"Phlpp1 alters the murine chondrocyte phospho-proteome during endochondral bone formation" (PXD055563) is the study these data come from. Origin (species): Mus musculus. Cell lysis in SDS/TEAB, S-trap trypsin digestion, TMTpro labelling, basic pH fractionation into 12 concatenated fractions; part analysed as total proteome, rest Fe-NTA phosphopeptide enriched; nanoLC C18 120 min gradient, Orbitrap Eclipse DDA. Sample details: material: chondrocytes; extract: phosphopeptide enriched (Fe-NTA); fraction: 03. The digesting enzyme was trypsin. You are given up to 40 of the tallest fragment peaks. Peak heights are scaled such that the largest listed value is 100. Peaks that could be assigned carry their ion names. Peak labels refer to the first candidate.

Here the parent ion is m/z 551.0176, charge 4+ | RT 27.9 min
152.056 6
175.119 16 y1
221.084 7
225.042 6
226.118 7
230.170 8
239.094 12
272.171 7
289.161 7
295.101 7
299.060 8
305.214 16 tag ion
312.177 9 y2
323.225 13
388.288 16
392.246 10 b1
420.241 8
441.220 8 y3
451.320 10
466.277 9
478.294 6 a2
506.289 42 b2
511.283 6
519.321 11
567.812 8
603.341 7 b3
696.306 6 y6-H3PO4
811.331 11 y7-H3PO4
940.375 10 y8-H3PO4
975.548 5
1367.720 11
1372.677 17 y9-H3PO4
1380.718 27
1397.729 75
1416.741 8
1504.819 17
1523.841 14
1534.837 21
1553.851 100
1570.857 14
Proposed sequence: (tmtpro)-SNPQK(tmtpro)EDS(ph)ADEHR
Match probability: 0.99
Modified residues: a TMTpro tag on the N-terminus, a TMTpro tag on K5 and phosphorylation on S8
Monoisotopic mass: 2200.0407 Da
Error: +0.3 ppm
Cleavages seen: 6 of 12
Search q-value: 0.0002
Precursor neutral mass: 2200.041 Da